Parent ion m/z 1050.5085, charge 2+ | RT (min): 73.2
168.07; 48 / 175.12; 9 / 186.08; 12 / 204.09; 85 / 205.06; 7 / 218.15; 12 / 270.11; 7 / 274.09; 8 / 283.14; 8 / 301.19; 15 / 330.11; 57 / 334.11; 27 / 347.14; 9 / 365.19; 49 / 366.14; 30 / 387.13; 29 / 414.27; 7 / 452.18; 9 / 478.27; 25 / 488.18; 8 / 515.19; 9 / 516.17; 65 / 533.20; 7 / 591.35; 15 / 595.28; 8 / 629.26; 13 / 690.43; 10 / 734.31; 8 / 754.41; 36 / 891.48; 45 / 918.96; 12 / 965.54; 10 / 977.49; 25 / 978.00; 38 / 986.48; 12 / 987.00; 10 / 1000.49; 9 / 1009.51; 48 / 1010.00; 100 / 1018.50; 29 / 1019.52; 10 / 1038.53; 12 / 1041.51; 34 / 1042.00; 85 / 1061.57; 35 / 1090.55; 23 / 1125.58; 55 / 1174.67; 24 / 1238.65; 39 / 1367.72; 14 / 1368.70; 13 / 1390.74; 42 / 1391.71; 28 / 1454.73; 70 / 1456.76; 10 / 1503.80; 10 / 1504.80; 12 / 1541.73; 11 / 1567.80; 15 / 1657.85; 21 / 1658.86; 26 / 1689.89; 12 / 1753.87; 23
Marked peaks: 218.15 y2 +AK, 365.19 y3 +M[+15.9949], 478.27 y4 +I, 591.35 y5 +L, 754.41 y6 +Y, 891.48 y7 +H, 1038.53 y8 +F, 1125.58 y9 +S, 1238.65 y10 +L, 1367.72 y11 +E, 1454.73 y12 +S, 1567.80 y13 +L, 1753.87 y15 +GE, 986.48 y17 2+ +AM[+15.9949], 347.14 b3 +QAM[+15.9949], 533.20 b5 +GE, 301.19 y3-CH4SO, 414.27 y4-CH4SO, 1061.57 y9-CH4SO, 1174.67 y10-CH4SO, 1390.74 y12-CH4SO, 977.49 y17-H2O 2+, 283.14 b3-CH4SO, 330.11 b3-NH3, 387.13 b4-NH3, 515.19 b5-H2O, 516.17 b5-NH3, 629.26 b6-NH3, 1018.50 precursor-CH4SO 2+, 1041.51 precursor-H2O 2+, 1042.00 precursor-NH3 2+, 205.06 M[+15.9949]G internal, 334.11 M[+15.9949]GE internal
Call: QAM[+15.9949]GELSELSFHYLIM[+15.9949]AK (0.99)
Mods: oxidation on M3 and oxidation on M16
Molecular formula: C93H146N22O29S2
Theoretical neutral mass: 2099.0067 Da
Precursor error: -2.0 ppm
Cleavages seen: 14 of 17
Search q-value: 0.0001
Source protein: Pregnancy zone protein (PZP, P20742)
Protein positions: 481-498
Precursor neutral mass: 2099.002 Da
Order not shown by the fragments: A2-M3, G4-E5, A17-K18

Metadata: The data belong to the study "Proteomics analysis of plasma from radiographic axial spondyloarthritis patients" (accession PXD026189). Source organism: Homo sapiens. Sample conditions: material: depleted plasma; time: baseline; treatment: none (pre-treatment); clinical group: axial spondyloarthritis, responder. Proteins were proteolysed with trypsin. What were the spectra measured on? Q Exactive HF.